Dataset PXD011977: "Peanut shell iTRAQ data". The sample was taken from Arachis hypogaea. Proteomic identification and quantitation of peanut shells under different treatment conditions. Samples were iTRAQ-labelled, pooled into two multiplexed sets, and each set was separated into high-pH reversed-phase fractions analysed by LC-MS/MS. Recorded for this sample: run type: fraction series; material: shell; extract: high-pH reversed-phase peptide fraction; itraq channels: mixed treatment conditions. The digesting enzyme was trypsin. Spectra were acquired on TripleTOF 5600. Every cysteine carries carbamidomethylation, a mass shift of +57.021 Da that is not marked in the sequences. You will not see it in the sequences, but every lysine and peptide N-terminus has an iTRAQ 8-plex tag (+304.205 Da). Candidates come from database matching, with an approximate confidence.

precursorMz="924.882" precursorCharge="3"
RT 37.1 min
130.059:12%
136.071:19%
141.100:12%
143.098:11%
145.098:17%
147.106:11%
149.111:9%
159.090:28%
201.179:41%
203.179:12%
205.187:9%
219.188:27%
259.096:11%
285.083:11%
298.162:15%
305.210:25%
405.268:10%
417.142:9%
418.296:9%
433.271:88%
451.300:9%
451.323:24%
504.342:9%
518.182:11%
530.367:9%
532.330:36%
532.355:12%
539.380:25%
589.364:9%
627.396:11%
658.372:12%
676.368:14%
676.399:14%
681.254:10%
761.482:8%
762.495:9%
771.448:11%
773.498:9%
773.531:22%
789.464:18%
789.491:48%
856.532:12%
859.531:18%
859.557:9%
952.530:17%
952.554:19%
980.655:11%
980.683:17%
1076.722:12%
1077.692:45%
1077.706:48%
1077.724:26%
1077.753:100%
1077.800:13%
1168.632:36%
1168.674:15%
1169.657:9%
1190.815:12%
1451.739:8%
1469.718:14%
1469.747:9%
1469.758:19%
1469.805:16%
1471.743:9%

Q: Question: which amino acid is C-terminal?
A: K = lysine.

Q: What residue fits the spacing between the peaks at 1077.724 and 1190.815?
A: Observed 113.091, residue mass 113.084, matched to leucine or isoleucine (L/I).

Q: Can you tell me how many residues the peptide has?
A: Length: 16 residues.

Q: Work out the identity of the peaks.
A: imm. W (159.090), int. DWD (417.142), b1+ (433.271), y1+ (451.323), a2+ (504.342), b2+ (532.330), b3+ (589.364), b4-H2O+ (658.372), b4+ (676.399), a5+ (761.482), b5+ (789.464), b6+ (952.530), y3+ (980.683), y4+ (1077.724), b8+ (1168.632), y5+ (1190.815), b10-H2O+ (1451.739), b10+ (1469.718)

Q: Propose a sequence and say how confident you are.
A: QVGSLYTDWDLLPPKK
Probability: 99%

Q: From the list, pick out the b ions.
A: b1, b2, b3, b4, b5, b6, b8 and b10.